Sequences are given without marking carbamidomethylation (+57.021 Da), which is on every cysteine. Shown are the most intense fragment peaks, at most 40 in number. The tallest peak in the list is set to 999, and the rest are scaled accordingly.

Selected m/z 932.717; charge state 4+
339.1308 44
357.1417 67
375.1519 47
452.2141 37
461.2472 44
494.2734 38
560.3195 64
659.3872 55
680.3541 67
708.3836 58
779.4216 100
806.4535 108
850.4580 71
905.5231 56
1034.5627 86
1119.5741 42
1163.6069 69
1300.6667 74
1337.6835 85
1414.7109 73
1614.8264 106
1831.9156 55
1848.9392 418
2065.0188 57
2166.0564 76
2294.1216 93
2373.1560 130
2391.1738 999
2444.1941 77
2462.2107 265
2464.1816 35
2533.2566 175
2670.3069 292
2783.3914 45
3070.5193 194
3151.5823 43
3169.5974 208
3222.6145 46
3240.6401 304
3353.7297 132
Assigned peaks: 2391.1738 (y22), 1848.9392 (y16), 3240.6401 (y30), 2670.3069 (y25), 2462.2107 (y23), 3169.5974 (y29), 3070.5193 (y28), 2533.2566 (y24), 3353.7297 (y31), 2373.1560 (y22-H2O), 806.4535 (y7), 1614.8264 (y14), 2294.1216 (y21), 1034.5627 (y9), 1337.6835 (b13), 2444.1941 (y23-H2O), 2166.0564 (y19), 1300.6667 (y11), 1414.7109 (y12), 1163.6069 (y10), 357.1417 (b4-H2O), 560.3195 (y5), 2065.0188 (y18), 905.5231 (y8), 1831.9156 (y16-NH3), 659.3872 (y6), 375.1519 (b4), 3222.6145 (y30-H2O), 2783.3914 (y26), 461.2472 (y4), 3151.5823 (y29-H2O)
Candidates:
- GSTELAVWTLHAAPGATSEPHSLNHEEVFVVQTGR	99%
PTMs: none
Formula: C164H251N47O53
Cleavages seen: 23 of 34
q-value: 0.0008
Organism: Streptomyces rimosus

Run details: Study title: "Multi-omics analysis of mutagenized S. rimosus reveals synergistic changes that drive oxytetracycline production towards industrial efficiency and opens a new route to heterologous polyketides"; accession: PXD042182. Sample source (organism): Streptomyces rimosus subsp. rimosus. Multi-omics comparison of wild-type Streptomyces rimosus with a classical-mutagenesis oxytetracycline hyperproducer, and a derivative in which the oxytetracycline cluster was deleted, grown in mannitol minimal medium. Label-free proteomes were taken during the oxytetracycline production phase (24 h) in biological triplicates. The runs here are MaxQuant peak-list partitions that each contain spectra from all samples. Experimental condition: material: cells. Peptides were produced with trypsin as the protease. Tandem mass spectra were obtained on Q Exactive HF. The software merged each recognised isotope cluster into one peak at charge 1.